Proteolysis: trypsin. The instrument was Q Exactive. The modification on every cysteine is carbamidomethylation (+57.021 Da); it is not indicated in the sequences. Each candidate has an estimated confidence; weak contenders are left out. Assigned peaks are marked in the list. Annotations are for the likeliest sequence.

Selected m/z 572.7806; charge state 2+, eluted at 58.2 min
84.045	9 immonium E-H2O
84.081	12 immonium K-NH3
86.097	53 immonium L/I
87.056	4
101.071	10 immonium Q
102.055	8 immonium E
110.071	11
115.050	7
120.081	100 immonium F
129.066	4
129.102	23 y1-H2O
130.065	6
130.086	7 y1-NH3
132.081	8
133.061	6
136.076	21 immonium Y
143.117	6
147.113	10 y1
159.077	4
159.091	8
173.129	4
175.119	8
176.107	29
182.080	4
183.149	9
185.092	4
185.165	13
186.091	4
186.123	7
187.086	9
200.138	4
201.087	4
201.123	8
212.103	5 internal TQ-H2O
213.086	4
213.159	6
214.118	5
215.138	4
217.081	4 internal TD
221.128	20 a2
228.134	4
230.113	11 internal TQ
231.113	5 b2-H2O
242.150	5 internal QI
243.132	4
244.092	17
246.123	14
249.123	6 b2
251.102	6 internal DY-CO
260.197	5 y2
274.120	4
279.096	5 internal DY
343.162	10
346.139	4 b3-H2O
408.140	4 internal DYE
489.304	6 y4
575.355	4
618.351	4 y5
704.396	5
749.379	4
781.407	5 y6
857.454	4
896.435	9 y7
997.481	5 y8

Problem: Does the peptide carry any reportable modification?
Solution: Modifications to report: none.

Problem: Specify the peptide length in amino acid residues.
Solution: Number of residues: 9.

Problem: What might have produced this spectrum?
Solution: FTDYETQIK (prob. 99%)

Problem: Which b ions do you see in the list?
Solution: b2.

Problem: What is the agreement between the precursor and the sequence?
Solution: The m/z calculates to 572.7797, so the error is +1.6 ppm.